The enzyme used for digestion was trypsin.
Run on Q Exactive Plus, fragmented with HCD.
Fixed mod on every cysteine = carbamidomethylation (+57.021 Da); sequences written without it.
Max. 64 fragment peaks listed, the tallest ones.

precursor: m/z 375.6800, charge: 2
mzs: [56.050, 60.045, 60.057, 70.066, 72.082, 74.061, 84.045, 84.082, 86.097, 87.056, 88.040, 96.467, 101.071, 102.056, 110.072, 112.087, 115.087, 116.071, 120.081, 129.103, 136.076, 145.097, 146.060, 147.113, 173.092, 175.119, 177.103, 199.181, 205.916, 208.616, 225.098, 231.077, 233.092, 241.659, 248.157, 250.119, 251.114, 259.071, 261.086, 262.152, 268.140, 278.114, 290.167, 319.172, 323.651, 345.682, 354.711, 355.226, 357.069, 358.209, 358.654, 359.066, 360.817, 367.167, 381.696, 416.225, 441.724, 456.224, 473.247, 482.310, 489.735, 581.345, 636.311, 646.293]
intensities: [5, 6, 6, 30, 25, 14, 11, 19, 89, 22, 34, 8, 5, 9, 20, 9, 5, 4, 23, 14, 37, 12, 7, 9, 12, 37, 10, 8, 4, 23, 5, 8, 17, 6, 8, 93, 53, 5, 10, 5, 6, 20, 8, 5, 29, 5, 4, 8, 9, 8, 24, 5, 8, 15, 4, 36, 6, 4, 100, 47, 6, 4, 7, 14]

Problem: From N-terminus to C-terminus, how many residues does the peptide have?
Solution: A total of 7 residues.

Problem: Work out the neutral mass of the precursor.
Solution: 749.345 Da, found by subtracting 1.00728 from the m/z and multiplying the difference by 2.

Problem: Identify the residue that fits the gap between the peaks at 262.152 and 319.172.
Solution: The gap comes to 57.020. The residue that fits is glycine (G), residue mass 57.021.

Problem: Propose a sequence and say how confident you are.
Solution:
#1 NYGPGSR: almost certain

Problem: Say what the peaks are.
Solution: imm S (60.045) | imm P (70.066) | a1 (87.056) | imm R-NH3 (112.087) | imm Y (136.076) | y1 (175.119) | y4++ (208.616) | a2 (250.119) | b2-NH3 (261.086) | y2 (262.152) | b2 (278.114) | y3 (319.172) | prec-NH3++ (367.167) | y4 (416.225) | y5-NH3 (456.224) | y5 (473.247) | y6 (636.311)

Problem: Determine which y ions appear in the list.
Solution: y1, y2, y3, y4, y5 and y6.

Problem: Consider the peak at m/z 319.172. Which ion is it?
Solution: The peak at m/z 319.172 comes from y3, that is, the last 3 residues (GSR), charge 1+.

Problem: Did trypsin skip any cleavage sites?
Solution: There are none.